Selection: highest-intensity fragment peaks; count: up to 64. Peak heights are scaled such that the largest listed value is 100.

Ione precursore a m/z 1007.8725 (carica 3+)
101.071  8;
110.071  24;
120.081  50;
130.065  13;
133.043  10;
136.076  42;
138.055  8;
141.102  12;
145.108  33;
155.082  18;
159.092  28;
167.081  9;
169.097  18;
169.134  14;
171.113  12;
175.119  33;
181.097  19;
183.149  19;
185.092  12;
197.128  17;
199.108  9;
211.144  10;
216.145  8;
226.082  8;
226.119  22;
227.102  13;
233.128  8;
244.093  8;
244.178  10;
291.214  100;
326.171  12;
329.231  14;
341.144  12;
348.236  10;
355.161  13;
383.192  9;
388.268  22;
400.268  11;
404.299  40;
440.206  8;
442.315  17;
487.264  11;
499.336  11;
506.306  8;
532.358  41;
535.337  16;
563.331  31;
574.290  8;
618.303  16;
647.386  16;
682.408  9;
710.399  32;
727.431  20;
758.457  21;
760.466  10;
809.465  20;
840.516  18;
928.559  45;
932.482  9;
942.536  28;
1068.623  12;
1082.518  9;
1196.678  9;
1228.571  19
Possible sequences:
  [iTRAQ4plex]-VVGYFVSGC[Carbamidomethyl]DPTIMGIGPVPAIN[Deamidated]GALK[iTRAQ4plex] | good
Chemical formula: C132[13C]6H221N31[15N]2O38S2
Theoretical neutral mass: 3020.5959 Da
Precursor error: -0.1 ppm
Explained intensity: 46%
Cleavages seen: 12 of 26
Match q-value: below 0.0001
Protein's organism: Mus musculus
Neutral mass: 3020.596 Da
Stretches of unproven order: V2-G3, S7-D10, P11-V19, P20-A21, G24-A25
Fragment ions: 291.214: y1, 404.299: y2, 532.358: y4, 647.386: y5, 760.466: y6, 928.559: y8, 244.178: b1, 400.268: b3, 563.331: b4, 710.399: b5, 809.465: b6, 1228.571: b10, 535.337: a4, 682.408: a5, 244.093: N[Deamidated]GA internal, 120.081: Imm-F, 133.043: Imm-C(cam), 136.076: Imm-Y, 145.108: intact tag

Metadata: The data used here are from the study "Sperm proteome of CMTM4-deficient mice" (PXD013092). The sample material stems from Mus musculus. Experimental condition: material: sperm; itraq mix: Cmtm4 knockout and wild type. Proteolytic enzyme: trypsin. Spectra were acquired on Q Exactive.